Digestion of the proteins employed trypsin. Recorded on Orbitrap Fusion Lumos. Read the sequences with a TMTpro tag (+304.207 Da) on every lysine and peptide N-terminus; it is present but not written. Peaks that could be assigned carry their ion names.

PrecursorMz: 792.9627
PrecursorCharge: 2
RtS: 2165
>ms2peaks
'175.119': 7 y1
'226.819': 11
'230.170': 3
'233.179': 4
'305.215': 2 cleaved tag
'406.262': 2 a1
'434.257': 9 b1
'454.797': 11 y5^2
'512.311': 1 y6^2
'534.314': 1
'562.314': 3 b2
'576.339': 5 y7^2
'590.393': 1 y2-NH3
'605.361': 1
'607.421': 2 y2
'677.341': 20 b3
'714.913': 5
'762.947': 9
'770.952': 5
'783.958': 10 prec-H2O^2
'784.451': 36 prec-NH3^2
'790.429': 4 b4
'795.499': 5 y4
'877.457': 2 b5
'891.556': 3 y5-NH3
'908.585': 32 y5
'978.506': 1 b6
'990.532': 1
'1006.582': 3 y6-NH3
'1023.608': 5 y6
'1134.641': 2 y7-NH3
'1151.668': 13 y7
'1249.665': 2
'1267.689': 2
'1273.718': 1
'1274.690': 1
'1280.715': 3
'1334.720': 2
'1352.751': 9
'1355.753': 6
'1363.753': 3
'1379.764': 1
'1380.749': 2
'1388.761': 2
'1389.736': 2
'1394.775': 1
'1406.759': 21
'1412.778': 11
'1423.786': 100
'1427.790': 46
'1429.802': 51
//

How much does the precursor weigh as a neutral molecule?
1583.911 Da, where the mass equals 2 times (m/z − 1.00728).

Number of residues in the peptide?
8 amino acid residues.

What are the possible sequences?
EQDISTKR (0.99)

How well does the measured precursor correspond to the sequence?
Theoretical m/z = 792.9637, thus error = -1.2 ppm.